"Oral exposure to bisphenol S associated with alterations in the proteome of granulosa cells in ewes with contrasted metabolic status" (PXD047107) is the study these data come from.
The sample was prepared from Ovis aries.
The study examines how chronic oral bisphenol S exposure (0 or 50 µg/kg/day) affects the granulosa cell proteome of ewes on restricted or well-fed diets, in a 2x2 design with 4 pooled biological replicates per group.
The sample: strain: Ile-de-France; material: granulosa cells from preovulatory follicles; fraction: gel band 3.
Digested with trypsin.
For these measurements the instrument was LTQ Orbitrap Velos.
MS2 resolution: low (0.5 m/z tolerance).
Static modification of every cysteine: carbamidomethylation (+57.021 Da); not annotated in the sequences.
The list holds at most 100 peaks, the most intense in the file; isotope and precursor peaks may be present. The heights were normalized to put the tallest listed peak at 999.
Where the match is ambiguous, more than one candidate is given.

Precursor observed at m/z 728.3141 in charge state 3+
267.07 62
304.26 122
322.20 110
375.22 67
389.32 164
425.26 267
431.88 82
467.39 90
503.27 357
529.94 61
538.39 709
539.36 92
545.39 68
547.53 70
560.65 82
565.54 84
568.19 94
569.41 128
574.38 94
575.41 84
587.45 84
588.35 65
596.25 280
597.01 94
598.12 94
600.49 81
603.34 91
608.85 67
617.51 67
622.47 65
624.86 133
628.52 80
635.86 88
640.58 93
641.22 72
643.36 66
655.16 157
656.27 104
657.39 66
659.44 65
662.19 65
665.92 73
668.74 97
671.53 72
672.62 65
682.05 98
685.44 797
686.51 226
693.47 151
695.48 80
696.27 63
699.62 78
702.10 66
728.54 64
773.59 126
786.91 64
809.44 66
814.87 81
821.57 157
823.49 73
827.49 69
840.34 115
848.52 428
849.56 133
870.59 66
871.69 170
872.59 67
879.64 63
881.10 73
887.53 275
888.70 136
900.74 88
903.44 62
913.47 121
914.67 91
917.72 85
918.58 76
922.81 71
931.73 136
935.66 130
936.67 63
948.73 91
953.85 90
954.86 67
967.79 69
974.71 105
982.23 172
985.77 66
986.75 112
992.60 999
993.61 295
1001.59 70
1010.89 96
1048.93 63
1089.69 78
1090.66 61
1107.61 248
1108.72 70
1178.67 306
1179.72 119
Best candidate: YGTTTSQLDADGSYFLYSR, carrying a calcium ion in place of two protons (+37.947 Da) at an undetermined site
ID confidence: 0.90
Alternative assignments: n/a
Neutral mass: 2181.920 Da
Assigned peaks:
304.26	b3-18
322.20	b3
425.26	y3
503.27	b9^2
538.39	y4
539.36	y4 isotope
587.45	b11-18^2
596.25	b11^2
624.86	b12^2
685.44	y5
686.51	y5 isotope
786.91	y13^2
823.49	b15^2
848.52	y6
849.56	y6 isotope
881.10	y15^2
931.73	y16^2
935.66	y7
936.67	y7 isotope
982.23	y17^2
992.60	y8
993.61	y8 isotope
1107.61	y9
1108.72	y9 isotope
1178.67	y10
1179.72	y10 isotope